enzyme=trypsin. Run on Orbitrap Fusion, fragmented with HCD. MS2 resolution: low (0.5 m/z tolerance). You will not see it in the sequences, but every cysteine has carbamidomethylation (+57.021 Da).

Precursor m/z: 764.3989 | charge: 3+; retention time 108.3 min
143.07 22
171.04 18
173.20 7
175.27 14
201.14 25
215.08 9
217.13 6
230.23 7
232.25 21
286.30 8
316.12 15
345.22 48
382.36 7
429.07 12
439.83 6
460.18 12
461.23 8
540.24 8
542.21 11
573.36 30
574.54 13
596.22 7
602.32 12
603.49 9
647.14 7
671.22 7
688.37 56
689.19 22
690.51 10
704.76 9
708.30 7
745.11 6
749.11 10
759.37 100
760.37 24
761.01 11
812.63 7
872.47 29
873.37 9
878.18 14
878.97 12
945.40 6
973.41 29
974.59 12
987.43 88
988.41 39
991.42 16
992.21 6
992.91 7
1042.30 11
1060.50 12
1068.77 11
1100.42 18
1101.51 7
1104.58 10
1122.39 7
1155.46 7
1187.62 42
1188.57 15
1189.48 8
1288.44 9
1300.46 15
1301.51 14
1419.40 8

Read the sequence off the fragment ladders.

The 3+ precursor at m/z 764.3989 corresponds to a neutral mass of 2290.175 Da.

From the C-terminus, the y series, with water plus one proton (19.018) as its origin:
y1 175.27: +156.25 = R
y2 232.25: +56.98 = G
y3 345.22: +112.97 = L/I
y4 460.18: +114.96 = D
y5 573.36: +113.18 = L/I
y6 688.37: +115.01 = D
y7 759.37: +71.00 = A
y8 872.47: +113.10 = L/I
y9 987.43: +114.96 = D
y10 1100.42: +112.99 = L/I
y11 1187.62: +87.20 = S
y12 1300.46: +112.84 = L/I
Step from the final y ion to the whole peptide (MH+): 990.72 = a gap, left open

b series, N-terminal end first, starting from the mass of a proton (1.007):
b2 171.04: +170.03 = a mass that would fit A + V, or G + L/I
b3 286.30: +115.26 = D
b ion 602.32: +316.02 = a mass that would fit C(+57.02) + R
b ion 749.11: +146.79 = F
b ion 878.18: +129.07 = E
b ion 991.42: +113.24 = L/I
b ion 1104.58: +113.16 = L/I

These steps get as far as <170.03>D<316.02>FELLSLDLADLDLGR, leaving the gaps open. L is written for L/I.

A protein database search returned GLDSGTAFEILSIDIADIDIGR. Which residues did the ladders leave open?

170.03 Da is GL, whose residues add up to 170.106.
316.02 Da is SGTA, whose residues add up to 316.138.
Total: 2290.169 Da calculated, 2290.175 Da from the precursor.

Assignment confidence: confident, 99%
Assignments: 175.27 (y1 +R), 232.25 (y2 +G), 345.22 (y3 +I), 173.20 (y3^2), 460.18 (y4 +D), 573.36 (y5 +I), 688.37 (y6 +D), 759.37 (y7 +A), 872.47 (y8 +I), 987.43 (y9 +D), 1100.42 (y10 +I), 1187.62 (y11 +S), 1300.46 (y12 +L), 171.04 (b2 +GL), 286.30 (b3 +D), 602.32 (b7), 749.11 (b8 +F), 878.18 (b9 +E), 439.83 (b9^2), 991.42 (b10 +I), 1104.58 (b11 +L), 596.22 (b12^2 +S), 215.08 (y2-NH3), 671.22 (y6-NH3), 973.41 (b10-H2O), 143.07 (a2), 574.54 (y5+i), 689.19 (y6+i), 760.37 (y7+i), 873.37 (y8+i), 974.59 (b10-H2O+i), 988.41 (y9+i), 1101.51 (y10+i), 1188.57 (y11+i), 1301.51 (y12+i)